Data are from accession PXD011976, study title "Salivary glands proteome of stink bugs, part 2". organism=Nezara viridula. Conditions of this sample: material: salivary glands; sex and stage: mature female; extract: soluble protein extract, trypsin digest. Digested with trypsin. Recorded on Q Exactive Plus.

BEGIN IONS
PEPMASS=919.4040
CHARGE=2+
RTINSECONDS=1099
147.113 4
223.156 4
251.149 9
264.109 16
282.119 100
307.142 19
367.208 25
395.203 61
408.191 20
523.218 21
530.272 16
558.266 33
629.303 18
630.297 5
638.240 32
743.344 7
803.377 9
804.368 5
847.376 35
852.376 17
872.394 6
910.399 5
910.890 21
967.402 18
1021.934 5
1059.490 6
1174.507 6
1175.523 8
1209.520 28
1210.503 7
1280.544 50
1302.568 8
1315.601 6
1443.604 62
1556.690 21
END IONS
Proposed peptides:
* SGHLYANQDTIDDTC[Carbamidomethyl]K (near certain, 99%)
Chemical formula: C75H116N22O30S
Calculated mass: 1836.7948 Da
Precursor mass error: -0.8 ppm
Intensity explained: 87%
Cleavages seen: 13 of 15
Neutral mass: 1836.793 Da
Stretches of unproven order: S1-G2, T10-I11
Explained peaks: y1 (147.113), internal-HL-CO (223.156), internal-HL (251.149), b3-H2O (264.109), b3 (282.119), y2 (307.142), a4 (367.208), b4 (395.203), y3 (408.191), y4 (523.218), a5 (530.272), b5 (558.266), b6 (629.303), y5 (638.240), b7 (743.344), y14++ (847.376), y7 (852.376), prec-H2O++ (910.399), prec-NH3++ (910.890), y8 (967.402), y11 (1280.544), b12 (1315.601), y12 (1443.604), y13 (1556.690)